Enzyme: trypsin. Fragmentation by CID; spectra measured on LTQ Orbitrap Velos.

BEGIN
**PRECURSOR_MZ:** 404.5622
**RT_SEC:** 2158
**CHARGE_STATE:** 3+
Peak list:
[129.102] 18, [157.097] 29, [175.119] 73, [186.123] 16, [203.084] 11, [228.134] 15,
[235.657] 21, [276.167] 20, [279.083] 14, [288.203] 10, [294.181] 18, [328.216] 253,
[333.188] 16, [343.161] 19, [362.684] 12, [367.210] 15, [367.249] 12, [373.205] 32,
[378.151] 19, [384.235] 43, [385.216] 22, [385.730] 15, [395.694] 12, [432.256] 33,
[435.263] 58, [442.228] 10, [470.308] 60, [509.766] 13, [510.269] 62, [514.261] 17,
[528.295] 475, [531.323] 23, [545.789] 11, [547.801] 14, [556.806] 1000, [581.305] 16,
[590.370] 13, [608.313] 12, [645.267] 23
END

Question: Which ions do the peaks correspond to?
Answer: 175.119 y1 | 470.308 y4 | 235.657 y4^2 | 328.216 y6^2 | 385.730 y7^2 | 435.263 y8^2 | 528.295 y10^2 | 556.806 y11^2 | 157.097 b2 | 343.161 b4 | 442.228 b5 | 547.801 y11-18^2 | 362.684 b8-18^2 | 129.102 a2 | 186.123 a3

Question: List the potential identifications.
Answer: VGGQ(deam)VDGKPVVR [very high]

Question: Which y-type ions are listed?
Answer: y1, y4, y6, y7, y8, y10 and y11.